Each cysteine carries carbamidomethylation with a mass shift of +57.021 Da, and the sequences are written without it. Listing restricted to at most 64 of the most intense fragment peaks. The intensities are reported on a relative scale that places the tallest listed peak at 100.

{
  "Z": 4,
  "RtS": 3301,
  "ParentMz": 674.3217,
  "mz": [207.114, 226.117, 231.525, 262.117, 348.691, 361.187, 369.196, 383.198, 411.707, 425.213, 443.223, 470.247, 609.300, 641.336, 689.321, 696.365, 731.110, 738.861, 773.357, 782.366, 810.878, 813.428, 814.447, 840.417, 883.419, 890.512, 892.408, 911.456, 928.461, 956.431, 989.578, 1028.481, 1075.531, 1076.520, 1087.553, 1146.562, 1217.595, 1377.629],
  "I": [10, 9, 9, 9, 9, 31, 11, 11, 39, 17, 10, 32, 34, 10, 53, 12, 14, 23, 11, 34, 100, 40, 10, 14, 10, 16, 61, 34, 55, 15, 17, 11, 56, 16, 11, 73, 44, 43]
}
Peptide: QNLSPVGSGAYGSVCAAFDTK(gg)TGHR
Assignment confidence: 0.99
PTMs: a diglycine remnant of ubiquitin on K21; Molecular formula: C113H176N36O39S; Error: -1.5 ppm; Backbone bonds with an ion: 16 of 24; From protein: Mitogen-activated protein kinase 14 (Mapk14, P47811); Position in protein: 25-49; Taxon: Mus musculus; Specificity: one end was not made by the enzyme; Stretches of unproven order: Q1-S4, P5-G7, T20-K21, G23-R25
Annotation:
| m/z | ion |
|---|---|
| 369.20 | y3 |
| 470.25 | y4 |
| 813.43 | y6 |
| 928.46 | y7 |
| 1075.53 | y8 |
| 1146.56 | y9 |
| 1217.60 | y10 |
| 609.30 | y10^2 |
| 1377.63 | y11 |
| 689.32 | y11^2 |
| 738.86 | y12^2 |
| 782.37 | y13^2 |
| 810.88 | y14^2 |
| 892.41 | y15^2 |
| 956.43 | y17^2 |
| 443.22 | b4 |
| 696.37 | b7 |
| 840.42 | b9 |
| 911.46 | b10 |
| 773.36 | y13-H2O^2 |
| 425.21 | b4-H2O |

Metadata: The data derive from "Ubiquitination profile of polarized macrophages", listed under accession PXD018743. The specimen is from Mus musculus. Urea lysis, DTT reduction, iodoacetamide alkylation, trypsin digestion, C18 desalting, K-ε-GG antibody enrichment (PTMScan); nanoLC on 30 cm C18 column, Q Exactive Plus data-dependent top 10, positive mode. Experimental condition: material: macrophages; treatment: vehicle (PBS); extract: K-ε-GG ubiquitin remnant peptide enrichment. Digestion: trypsin. Fragmentation by HCD.